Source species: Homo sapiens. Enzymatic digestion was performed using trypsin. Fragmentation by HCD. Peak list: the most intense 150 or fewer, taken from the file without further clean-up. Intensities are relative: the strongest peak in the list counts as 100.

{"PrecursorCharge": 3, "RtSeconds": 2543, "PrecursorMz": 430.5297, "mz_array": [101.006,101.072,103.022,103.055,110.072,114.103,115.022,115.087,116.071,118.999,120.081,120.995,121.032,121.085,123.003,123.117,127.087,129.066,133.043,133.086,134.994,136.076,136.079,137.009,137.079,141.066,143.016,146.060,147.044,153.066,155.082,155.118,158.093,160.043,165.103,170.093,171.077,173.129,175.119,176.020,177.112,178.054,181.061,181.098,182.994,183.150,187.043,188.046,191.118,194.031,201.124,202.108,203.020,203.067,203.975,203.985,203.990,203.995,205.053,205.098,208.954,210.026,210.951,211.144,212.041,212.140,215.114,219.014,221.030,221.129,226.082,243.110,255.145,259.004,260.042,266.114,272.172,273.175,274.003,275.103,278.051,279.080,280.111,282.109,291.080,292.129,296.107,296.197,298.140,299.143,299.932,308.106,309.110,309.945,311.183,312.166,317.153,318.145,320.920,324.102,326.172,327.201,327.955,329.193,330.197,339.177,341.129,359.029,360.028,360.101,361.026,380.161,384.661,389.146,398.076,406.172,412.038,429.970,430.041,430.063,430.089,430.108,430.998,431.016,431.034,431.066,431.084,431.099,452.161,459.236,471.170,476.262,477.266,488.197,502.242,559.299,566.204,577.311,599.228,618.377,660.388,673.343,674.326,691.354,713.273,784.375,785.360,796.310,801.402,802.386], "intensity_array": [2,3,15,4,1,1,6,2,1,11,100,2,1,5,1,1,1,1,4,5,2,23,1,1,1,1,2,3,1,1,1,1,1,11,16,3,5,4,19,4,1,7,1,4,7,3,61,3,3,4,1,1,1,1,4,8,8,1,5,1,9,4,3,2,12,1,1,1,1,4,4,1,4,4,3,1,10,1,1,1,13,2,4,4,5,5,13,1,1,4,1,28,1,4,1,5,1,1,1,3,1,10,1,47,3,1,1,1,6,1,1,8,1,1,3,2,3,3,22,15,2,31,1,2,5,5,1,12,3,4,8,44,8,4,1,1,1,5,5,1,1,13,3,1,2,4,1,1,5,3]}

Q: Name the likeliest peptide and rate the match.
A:
- FC[Carbamidomethyl]YQNTFGPR	very strong

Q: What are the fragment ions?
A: {"101.072": "immonium Q", "120.081": "immonium F", "121.085": "immonium F isotope", "127.087": "int. GP-CO", "133.043": "immonium C(cam)", "136.076": "immonium Y", "137.079": "immonium Y isotope", "155.082": "int. GP", "158.093": "y1-NH3", "165.103": "y3^2+", "175.119": "y1", "205.098": "int. FG", "215.114": "int. QN-CO", "243.110": "int. QN", "255.145": "y2-NH3", "272.172": "y2", "273.175": "y2 isotope", "280.111": "a2", "292.129": "int. YQ", "296.107": "int. C[Carbamidomethyl]Y-CO", "308.106": "b2", "309.110": "b2 isotope", "311.183": "y3-H2O", "312.166": "y3-NH3", "324.102": "int. C[Carbamidomethyl]Y", "329.193": "y3", "330.197": "y3 isotope", "406.172": "int. YQN", "452.161": "int. C[Carbamidomethyl]YQ", "459.236": "y4-NH3", "471.170": "b3", "476.262": "y4", "477.266": "y4 isotope", "559.299": "y5-H2O", "566.204": "int. C[Carbamidomethyl]YQN", "577.311": "y5", "599.228": "b4", "673.343": "y6-H2O", "674.326": "y6-NH3", "691.354": "y6", "713.273": "b5", "796.310": "b6-H2O", "801.402": "y7-H2O", "802.386": "y7-NH3"}